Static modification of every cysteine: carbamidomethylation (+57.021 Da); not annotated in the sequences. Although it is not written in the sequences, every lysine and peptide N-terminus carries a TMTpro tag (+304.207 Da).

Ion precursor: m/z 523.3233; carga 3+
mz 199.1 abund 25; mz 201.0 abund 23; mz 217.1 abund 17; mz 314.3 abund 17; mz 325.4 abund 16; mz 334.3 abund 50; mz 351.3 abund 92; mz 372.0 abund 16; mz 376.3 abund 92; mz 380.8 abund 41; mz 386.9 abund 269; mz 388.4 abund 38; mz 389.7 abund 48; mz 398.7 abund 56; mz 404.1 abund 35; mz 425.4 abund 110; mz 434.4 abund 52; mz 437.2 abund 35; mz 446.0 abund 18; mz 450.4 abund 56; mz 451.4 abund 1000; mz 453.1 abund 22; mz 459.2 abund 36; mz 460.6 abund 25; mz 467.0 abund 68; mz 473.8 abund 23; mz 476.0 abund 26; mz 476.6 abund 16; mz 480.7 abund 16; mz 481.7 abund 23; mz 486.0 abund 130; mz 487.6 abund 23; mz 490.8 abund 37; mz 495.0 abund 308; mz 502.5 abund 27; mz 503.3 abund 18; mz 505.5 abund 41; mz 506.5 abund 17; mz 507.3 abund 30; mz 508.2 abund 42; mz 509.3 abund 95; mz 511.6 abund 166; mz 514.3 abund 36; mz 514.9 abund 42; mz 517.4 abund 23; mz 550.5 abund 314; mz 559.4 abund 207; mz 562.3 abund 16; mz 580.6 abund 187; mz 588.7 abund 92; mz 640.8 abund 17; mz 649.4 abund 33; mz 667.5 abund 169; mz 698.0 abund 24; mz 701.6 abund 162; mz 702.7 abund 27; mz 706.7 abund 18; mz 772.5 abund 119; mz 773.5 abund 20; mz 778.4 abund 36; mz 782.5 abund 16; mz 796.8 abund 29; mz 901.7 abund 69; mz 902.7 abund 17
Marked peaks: y1+ (451.4), b8-H2O++ (550.5), b7++ (495.0), b5++ (386.9), b8++ (559.4), y2+ (580.6), y3+ (667.5), b4+ (701.6), b7-H2O++ (486.0), b5+ (772.5), y5-H2O++ (425.4), b4++ (351.3), b6+ (901.7), y6++ (490.8), b4+ M+1 (702.7), b5+ M+1 (773.5), b6+ M+1 (902.7)
Proposed sequence: GLLLAESEK 99%
Mods: only the fixed ones
Chemical formula: C58[13C]14H124N12[15N]4O21
Theoretical neutral mass: 1566.9478 Da
Share of listed intensity explained: 65%
From protein: Rootletin (Crocc, Q8CJ40)
Position in protein: 1053-1061
Organism: Mus musculus

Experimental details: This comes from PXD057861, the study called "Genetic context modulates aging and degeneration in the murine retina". Material from Mus musculus was analysed. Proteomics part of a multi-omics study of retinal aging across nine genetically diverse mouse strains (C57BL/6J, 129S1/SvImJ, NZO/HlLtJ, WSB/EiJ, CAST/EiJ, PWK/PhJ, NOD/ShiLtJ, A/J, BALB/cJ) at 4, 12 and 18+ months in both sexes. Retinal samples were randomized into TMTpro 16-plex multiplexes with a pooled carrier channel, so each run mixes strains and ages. Experimental condition: material: retina; mixed conditions: nine mouse strains at 4, 12 and 18 months, both sexes, plus pooled carrier channel. The sample was digested using trypsin. Acquired on Orbitrap Eclipse with CID. Low-resolution MS/MS; allow 0.5 m/z on fragment masses.